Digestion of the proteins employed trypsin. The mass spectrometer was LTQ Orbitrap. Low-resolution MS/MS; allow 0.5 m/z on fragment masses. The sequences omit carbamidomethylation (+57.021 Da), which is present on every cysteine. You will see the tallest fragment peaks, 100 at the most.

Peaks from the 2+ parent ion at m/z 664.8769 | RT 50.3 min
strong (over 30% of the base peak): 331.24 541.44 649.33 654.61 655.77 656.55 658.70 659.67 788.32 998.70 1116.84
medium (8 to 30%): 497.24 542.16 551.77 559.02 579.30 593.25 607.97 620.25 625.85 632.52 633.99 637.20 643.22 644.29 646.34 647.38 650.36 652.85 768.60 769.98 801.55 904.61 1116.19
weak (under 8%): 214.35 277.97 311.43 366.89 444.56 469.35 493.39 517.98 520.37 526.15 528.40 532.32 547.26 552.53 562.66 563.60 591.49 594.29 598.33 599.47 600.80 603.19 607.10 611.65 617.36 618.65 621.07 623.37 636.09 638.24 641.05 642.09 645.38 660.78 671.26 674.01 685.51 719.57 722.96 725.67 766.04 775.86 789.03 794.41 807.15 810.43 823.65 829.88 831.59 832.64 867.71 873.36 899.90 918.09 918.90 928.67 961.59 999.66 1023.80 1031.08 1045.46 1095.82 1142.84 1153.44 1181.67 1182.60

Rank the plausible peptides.
1. LVAEDFLPLPSK (confidence 0.95)

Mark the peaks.
prec-H2O++ 655.77; b9 998.70; y5 541.44; b7 788.32; y3 331.24; y10 1116.84; y6 654.61; y10++ 559.02; y7 801.55; b11 1182.60; b10 1095.82; b9 13C 999.66; b5 528.40